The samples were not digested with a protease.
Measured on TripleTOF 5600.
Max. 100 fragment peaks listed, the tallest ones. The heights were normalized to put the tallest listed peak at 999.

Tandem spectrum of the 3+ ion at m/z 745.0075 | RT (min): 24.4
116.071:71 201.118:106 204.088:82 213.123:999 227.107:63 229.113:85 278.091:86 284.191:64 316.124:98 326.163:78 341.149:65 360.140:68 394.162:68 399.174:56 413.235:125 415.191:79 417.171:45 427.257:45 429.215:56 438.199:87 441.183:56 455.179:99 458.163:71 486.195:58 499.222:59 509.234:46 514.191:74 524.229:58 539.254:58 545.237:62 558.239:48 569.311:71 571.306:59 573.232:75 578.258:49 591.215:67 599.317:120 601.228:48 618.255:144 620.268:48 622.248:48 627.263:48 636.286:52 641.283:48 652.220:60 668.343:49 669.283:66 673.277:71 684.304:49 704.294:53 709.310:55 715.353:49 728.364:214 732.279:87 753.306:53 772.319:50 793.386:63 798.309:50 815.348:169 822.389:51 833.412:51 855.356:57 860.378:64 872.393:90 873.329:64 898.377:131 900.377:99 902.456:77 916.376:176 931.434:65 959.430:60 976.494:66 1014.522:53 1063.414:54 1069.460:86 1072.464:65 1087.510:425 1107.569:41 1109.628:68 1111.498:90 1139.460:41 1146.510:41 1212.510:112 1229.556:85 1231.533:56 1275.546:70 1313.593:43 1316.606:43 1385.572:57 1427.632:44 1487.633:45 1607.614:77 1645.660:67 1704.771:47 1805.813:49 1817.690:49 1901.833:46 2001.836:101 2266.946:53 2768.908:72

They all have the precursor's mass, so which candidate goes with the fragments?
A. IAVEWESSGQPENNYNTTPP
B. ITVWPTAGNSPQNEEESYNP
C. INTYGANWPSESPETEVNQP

Best fit: A

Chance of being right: 0.99
Fragment annotation:
- 116.071: y1
- 213.123: y2
- 413.235: b4
- 599.317: b5
- 618.255: int. PENNY
- 728.364: b6
- 959.430: b9
- 1087.510: b10
- 1146.510: y10
- 1313.593: b12
- 1427.632: b13
- 1487.633: y14-H2O
- 1704.771: b15
- 1901.833: b17-H2O